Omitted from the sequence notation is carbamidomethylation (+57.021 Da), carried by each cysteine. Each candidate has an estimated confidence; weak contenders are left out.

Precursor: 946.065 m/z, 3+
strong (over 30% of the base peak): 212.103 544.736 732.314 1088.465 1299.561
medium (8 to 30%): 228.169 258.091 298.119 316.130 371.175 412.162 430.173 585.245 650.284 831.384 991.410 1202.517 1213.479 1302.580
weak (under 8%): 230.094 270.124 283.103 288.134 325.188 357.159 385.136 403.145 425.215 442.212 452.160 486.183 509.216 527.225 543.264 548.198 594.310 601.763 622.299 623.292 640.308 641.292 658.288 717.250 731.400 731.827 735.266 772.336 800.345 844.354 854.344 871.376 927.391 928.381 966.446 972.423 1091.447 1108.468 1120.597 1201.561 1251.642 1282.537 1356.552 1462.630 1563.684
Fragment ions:
y10: 1299.561
y8: 1088.465
y8^2: 544.736
y5: 732.314
int(NP): 212.103
y10^2: 650.284
y6: 831.384
y9: 1202.517
y4: 585.245
y7: 991.410
b3-18: 412.162
b2-18: 298.119
int(PIC): 371.175
b3: 430.173
b2: 316.130
int(PC): 258.091
b6: 800.345
y3: 425.215
b7: 871.376
y10-17: 1282.537
b5: 640.308
y11: 1462.630
b5-18: 622.299
b8: 972.423
int(PCV): 357.159
a2: 288.134
int(TN[+0.9840]GE): 403.145
b12-18: 1356.552
int(PICA): 442.212
int(PICAT): 543.264
y12: 1563.684
int(PICATN[+0.9840]): 658.288
b4: 527.225
int(PC-28): 230.094
b7-17: 854.344
int(NPI): 325.188
y9^2: 601.763
b4-18: 509.216
First choice: EWNPICATN[+0.9840]GETYPNPCVFCSYR (very likely, 95%)
PTMs: deamidation on N9
Backbone bonds with an ion: 17 of 22
Protein match: Kazal-like domain-containing protein (A0A3Q2LLY5)
Protein positions: 52-74
Taxon: Equus caballus
Precursor neutral mass: 2835.173 Da
Stretches of unproven order: E1-W2, N9-E11, S21-R23

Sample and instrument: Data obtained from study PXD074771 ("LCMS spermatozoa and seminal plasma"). In terms of species, the sample is from Equus caballus. The proteins were cleaved with trypsin. MS/MS on Q Exactive HF, fragmentation by HCD.